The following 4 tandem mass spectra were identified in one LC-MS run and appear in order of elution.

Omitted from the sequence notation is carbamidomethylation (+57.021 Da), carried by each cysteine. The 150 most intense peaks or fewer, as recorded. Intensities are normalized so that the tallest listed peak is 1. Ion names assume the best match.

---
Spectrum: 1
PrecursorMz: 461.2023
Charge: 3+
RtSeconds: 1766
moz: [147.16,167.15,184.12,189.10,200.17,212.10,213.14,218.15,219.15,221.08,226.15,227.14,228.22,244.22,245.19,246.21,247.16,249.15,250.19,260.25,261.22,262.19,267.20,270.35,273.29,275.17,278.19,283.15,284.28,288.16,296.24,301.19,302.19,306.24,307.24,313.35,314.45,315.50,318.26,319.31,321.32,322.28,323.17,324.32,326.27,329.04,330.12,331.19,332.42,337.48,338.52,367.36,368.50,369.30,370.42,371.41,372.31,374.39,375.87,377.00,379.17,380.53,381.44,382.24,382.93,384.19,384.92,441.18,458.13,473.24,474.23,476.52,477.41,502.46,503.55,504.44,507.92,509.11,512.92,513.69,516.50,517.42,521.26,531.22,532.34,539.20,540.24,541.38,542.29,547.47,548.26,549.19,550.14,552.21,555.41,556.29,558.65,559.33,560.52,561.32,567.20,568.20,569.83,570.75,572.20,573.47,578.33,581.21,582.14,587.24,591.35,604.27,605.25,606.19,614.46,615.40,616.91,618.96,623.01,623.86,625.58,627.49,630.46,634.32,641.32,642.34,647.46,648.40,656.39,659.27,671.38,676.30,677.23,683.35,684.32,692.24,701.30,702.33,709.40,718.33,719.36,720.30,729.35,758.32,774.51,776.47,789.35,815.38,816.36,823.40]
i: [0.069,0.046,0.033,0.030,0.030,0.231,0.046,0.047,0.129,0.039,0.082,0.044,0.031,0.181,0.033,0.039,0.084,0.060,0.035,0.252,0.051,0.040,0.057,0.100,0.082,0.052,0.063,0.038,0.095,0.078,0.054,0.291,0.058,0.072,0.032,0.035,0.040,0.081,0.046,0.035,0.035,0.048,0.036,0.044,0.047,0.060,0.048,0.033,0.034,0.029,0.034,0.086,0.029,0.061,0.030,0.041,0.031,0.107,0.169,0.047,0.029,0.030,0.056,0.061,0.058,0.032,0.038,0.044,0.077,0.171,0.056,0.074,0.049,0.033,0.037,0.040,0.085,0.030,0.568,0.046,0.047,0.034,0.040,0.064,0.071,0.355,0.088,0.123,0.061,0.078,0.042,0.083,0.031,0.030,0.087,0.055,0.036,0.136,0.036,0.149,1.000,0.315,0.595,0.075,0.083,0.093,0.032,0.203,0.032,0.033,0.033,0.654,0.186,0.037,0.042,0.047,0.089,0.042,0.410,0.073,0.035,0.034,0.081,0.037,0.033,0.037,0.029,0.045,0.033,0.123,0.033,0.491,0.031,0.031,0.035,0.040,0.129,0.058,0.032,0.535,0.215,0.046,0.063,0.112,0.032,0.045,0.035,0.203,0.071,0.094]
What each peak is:
147.16 y1
244.22 y2
473.24 y4
604.27 y5
718.33 y6
815.38 y7
541.38 y9(2+)
623.01 y10(2+)
301.19 b2
567.20 b4
284.28 b4(2+)
512.92 b8(2+)
569.83 b9(2+)
226.15 y2-H2O
701.30 y6-NH3
549.19 b4-H2O
539.20 a4
474.23 y4 13C
550.14 b4-H2O 13C
568.20 b4 13C
605.25 y5 13C
702.33 y6-NH3 13C
719.36 y6 13C
816.36 y7 13C
Possible sequences:
#1 HYEHPNMDNPK, 99%
PTMs: none
Formula: C59H84N18O19S
Calculated mass: 1380.5881 Da
Mass error: -2.2 ppm
Share of listed intensity explained: 46%
Protein's organism: Bdellovibrio bacteriovorus
Observed mass: 1380.585 Da

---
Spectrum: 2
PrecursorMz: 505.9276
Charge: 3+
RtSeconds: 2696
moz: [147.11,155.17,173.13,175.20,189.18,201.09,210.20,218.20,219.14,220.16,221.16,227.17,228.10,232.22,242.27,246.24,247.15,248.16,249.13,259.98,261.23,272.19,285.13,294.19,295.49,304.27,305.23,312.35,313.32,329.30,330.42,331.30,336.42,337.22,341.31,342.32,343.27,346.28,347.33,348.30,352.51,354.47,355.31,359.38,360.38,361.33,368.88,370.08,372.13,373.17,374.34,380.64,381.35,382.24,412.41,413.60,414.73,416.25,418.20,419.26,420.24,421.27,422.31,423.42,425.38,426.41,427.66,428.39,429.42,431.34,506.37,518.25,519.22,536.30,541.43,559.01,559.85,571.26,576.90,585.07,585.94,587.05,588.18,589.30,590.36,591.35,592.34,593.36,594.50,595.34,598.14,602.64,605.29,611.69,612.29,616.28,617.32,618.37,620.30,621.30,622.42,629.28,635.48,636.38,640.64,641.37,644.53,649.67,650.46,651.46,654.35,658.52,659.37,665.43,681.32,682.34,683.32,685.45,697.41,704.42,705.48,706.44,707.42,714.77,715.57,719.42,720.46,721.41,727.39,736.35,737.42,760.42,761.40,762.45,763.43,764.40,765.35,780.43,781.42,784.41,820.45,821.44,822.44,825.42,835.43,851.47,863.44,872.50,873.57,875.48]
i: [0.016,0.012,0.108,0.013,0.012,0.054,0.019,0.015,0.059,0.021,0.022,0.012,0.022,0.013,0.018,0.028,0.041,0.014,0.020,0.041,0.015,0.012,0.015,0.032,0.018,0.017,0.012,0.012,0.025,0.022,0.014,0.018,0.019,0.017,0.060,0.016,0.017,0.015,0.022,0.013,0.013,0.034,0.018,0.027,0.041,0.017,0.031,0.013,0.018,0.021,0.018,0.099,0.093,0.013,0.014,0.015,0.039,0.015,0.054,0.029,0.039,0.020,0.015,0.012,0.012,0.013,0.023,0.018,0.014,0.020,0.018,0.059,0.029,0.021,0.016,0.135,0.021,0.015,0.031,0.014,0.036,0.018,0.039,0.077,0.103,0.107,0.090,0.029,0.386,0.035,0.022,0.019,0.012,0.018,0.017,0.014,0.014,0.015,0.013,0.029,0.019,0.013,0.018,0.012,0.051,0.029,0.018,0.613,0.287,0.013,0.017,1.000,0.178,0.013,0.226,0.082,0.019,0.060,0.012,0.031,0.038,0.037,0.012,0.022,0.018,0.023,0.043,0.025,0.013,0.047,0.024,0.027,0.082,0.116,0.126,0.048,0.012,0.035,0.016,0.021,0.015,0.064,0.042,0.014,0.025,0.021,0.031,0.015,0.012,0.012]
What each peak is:
294.19 y2
518.25 y4
681.32 y5
780.43 y6
851.47 y7
559.01 y9(2+)
594.50 y10(2+)
658.52 y11(2+)
201.09 b2
329.30 b3
736.35 b7
835.43 b8
762.45 y6-H2O
763.43 y6-NH3
173.13 a2
649.67 y11-H2O(2+) or y11-NH3(2+)
682.34 y5 13C
737.42 b7 13C
764.40 y6-NH3 13C
781.42 y6 13C
Possible sequences:
#1 SLQAHQAVYSHFK, 99%
PTMs: none
Formula: C69H102N20O19
Calculated mass: 1514.7630 Da
Mass error: -1.3 ppm
Share of listed intensity explained: 46%
Protein's organism: Bdellovibrio bacteriovorus
Observed mass: 1514.761 Da

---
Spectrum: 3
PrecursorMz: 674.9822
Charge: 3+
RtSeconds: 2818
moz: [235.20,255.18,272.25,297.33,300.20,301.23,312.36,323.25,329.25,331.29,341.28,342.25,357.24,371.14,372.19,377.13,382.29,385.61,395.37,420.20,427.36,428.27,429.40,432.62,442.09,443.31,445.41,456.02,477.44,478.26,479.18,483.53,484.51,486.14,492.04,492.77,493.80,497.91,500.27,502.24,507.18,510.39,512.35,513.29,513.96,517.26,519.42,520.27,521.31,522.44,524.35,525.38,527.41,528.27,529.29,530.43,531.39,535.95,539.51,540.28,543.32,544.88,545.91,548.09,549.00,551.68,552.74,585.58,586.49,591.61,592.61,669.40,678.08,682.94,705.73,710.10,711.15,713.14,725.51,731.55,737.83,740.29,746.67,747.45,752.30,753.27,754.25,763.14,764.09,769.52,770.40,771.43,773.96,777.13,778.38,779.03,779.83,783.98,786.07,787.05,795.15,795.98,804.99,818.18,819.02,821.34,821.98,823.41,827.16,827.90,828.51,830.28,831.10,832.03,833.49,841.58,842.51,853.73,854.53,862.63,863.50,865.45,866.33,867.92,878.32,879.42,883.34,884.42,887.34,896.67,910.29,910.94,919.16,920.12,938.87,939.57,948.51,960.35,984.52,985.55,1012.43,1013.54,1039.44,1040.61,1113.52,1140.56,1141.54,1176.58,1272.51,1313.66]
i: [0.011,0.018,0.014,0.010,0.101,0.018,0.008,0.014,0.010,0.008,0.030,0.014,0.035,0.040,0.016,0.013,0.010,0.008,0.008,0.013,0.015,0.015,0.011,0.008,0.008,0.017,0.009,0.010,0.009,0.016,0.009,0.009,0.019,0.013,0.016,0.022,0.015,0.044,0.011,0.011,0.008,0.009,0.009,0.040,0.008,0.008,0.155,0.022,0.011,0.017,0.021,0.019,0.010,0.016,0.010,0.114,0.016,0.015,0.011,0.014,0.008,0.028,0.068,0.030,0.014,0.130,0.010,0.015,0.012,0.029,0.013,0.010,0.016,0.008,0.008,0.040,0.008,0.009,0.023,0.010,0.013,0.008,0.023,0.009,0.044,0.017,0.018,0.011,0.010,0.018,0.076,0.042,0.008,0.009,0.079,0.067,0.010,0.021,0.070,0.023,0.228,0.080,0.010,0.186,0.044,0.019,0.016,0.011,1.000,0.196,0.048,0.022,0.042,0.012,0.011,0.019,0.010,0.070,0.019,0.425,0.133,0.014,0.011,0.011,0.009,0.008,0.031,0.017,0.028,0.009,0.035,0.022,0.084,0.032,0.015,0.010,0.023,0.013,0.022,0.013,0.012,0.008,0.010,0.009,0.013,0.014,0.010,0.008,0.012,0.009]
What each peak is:
341.28 y3
770.40 y6
883.34 y7
984.52 y8
492.77 y8(2+)
710.10 y12(2+)
778.38 y13(2+)
519.42 y13(3+)
827.16 y14(2+)
551.68 y14(3+)
862.63 y15(2+)
919.16 y16(2+)
300.20 b3
371.14 b4
818.18 y14-H2O(2+) or y14-NH3(2+)
771.43 y6 13C
884.42 y7 13C
985.55 y8 13C
Possible sequences:
#1 DALAPHM(+15.99)SAETLEYHHGK, 99%
PTMs: oxidation on M7
Formula: C87H131N25O29S
Calculated mass: 2021.9265 Da
Mass error: -0.9 ppm
Share of listed intensity explained: 46%
Protein's organism: Bdellovibrio bacteriovorus
Observed mass: 2021.925 Da

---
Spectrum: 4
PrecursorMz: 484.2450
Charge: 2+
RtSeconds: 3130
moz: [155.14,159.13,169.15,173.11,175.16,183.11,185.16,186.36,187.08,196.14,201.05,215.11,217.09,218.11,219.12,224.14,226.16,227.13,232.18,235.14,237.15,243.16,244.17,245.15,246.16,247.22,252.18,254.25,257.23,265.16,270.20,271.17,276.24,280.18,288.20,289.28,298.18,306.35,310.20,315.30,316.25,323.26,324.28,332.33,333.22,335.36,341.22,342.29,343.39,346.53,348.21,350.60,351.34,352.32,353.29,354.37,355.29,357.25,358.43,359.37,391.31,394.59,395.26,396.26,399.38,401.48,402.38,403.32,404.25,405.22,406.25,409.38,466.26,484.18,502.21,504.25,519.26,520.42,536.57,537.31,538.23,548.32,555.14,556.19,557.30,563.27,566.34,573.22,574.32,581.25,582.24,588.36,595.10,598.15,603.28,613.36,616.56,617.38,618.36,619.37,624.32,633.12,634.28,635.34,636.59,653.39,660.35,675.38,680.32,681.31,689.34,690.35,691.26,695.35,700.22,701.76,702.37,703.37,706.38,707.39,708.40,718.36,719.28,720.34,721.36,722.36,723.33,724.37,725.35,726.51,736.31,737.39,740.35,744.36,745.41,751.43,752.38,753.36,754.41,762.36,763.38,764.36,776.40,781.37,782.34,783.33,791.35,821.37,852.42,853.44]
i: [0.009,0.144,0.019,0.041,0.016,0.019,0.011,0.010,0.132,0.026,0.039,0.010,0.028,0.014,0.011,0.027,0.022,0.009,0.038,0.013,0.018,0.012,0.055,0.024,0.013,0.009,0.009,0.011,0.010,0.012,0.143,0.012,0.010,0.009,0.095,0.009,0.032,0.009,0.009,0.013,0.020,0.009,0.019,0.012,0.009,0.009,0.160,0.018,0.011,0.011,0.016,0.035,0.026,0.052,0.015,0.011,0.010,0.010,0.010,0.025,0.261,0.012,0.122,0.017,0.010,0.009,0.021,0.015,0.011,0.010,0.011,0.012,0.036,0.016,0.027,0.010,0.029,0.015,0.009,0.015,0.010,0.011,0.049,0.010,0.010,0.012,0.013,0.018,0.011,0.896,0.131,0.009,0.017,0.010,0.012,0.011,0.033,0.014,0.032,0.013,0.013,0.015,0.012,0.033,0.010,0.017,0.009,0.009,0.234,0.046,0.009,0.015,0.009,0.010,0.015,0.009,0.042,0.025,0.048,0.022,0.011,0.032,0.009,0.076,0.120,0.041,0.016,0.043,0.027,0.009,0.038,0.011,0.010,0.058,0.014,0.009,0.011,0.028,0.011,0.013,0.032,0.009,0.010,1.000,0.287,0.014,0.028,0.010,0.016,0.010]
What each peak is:
232.18 y2
395.26 y3
466.26 y4
581.25 y5
680.32 y6
781.37 y7
391.31 y7(2+)
187.08 b2
288.20 b3
502.21 b5
736.31 b7
763.38 y7-H2O
270.20 b3-H2O
718.36 b7-H2O
159.13 a2
396.26 y3 13C
582.24 y5 13C
681.31 y6 13C
719.28 b7-H2O 13C
737.39 b7 13C
764.36 y7-H2O 13C
782.34 y7 13C
Possible sequences:
#1 SVTVDAYGR, 99%
PTMs: none
Formula: C41H66N12O15
Calculated mass: 966.4771 Da
Mass error: -1.7 ppm
Share of listed intensity explained: 60%
Protein's organism: Bdellovibrio bacteriovorus
Observed mass: 966.475 Da

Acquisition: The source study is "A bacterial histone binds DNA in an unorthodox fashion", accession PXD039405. Whole cell extracts or sucrose-gradient fractions digested with LysC/trypsin (iST PreOmics kit); nano-LC C18 with DMSO/formic acid gradients; data-dependent positive mode on Q Exactive (HCD) or LTQ Orbitrap Velos (CID); MaxQuant label-free quantification. Enzyme: trypsin. Method used for fragmentation: CID. Fragment m/z values are accurate only to about 0.5.